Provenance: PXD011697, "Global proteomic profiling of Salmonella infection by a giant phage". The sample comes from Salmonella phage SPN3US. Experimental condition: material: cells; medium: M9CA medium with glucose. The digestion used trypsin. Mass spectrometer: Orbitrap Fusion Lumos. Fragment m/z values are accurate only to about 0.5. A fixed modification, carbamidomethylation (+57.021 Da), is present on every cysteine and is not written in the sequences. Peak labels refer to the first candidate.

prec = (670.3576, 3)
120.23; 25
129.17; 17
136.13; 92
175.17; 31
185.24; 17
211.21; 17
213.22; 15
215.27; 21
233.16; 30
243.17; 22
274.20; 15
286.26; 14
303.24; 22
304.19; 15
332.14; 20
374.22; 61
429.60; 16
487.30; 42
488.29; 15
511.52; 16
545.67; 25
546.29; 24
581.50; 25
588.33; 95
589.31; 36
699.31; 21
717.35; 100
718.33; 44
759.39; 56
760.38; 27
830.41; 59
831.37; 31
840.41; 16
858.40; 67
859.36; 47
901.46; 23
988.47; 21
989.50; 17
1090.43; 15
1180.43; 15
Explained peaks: y1 +R (175.17), y2 +Q (303.24), y3 +A (374.22), y4 +L (487.30), y5 +T (588.33), y6 +E (717.35), y7 +L (830.41), y8 +A (901.46), y9 +S (988.47), b7 (759.39), b8 +V (858.40), b8^2+ (429.60), b9^2+ +Y (511.52), y6-18 (699.31), b8-18 (840.41), b10-18^2+ (545.67), b11-18^2+ (581.50), imm(Y) (136.13), y4 13C (488.29), y5 13C (589.31), y6 13C (718.33), b7 13C (760.38), y7 13C (831.37), b8 13C (859.36)
Best match: [Acetyl]-KSTAESIVYSALETLAQR (long shot, 30%)
Observed mass: 2008.051 Da